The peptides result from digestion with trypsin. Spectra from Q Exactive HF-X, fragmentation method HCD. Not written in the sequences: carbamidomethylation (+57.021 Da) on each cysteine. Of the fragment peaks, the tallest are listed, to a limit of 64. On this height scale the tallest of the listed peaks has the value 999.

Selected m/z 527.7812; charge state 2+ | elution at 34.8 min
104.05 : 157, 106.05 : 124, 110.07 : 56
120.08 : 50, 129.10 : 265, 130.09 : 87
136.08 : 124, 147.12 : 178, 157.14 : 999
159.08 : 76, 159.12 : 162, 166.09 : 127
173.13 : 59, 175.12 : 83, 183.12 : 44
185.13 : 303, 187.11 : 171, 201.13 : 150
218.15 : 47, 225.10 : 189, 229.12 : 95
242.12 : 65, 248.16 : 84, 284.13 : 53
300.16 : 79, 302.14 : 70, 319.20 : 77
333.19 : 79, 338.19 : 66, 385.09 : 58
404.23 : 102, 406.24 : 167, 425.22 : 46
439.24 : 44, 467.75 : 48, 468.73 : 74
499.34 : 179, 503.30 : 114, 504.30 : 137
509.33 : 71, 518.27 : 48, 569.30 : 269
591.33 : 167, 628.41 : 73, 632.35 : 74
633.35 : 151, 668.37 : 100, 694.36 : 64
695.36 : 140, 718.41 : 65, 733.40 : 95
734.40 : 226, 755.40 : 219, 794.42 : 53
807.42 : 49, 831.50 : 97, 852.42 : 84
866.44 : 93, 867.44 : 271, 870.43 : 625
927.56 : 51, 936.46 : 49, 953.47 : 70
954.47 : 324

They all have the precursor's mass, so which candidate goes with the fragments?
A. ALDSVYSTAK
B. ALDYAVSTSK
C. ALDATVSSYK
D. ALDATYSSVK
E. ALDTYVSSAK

ALDSVYSTAK, choice A.

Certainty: near certain
Ions assigned: 157.14 (a2); 870.43 (y8); 185.13 (b2); 569.30 (y5); 129.10 (y1-H2O); 755.40 (y7); 147.12 (y1); 406.24 (y4); 201.13 (y2-NH3); 136.08 (immonium Y); 668.37 (y6); 130.09 (y1-NH3); 852.42 (y8-H2O); 300.16 (b3); 319.20 (y3); 302.14 (internal DSV); 284.13 (internal DSV-H2O); 218.15 (y2)